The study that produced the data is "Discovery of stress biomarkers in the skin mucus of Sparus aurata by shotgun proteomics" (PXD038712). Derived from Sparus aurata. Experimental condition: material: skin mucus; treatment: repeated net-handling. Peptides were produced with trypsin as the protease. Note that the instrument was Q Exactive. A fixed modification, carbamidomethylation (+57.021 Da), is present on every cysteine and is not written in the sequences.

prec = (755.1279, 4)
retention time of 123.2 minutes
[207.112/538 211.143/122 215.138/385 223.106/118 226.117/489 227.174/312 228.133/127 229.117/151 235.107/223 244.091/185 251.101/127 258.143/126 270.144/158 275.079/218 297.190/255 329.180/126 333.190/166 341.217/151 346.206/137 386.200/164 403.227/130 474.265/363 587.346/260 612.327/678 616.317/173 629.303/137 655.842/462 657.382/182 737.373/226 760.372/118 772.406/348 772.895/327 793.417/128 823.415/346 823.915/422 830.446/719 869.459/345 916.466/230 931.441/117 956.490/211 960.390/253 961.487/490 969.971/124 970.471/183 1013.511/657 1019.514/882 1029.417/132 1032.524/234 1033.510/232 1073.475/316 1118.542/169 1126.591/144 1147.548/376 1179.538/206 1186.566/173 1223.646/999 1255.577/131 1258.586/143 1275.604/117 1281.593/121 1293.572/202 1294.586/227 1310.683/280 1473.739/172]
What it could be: {"LINYCHSQGISVTAYSPLGSPDRPWAK": "99%"}
Elemental formula: C135H205N37O40S; Theoretical neutral mass: 3016.4865 Da; Precursor error: -1.3 ppm; Share of listed intensity explained: 39%; Cleavages seen: 13 of 26; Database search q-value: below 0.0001; Organism: Sparus aurata; Measured neutral mass: 3016.482 Da
Fragment matches: 1223.646 [y11], 612.327 [y11++], 1013.511 [y9], 655.842 [y12++], 823.915 [y15++ iso1], 772.406 [y6], 823.415 [y15++], 869.459 [y7], 1073.475 [b9], 227.174 [b2], 1310.683 [y12], 916.466 [y17++], 956.490 [y8], 657.382 [y5], 1186.566 [b10], 386.200 [internal-SQGI], 341.217 [b3], 1126.591 [y10], 1255.577 [b11-H2O], 258.143 [y6+++]
Probably mixed in: TLNCPELFAEWK [z=2] - 215.138 [b2], 329.180 [b3], 333.190 [y2], 793.417 [y6], 1019.514 [y8], 1179.538 [y9]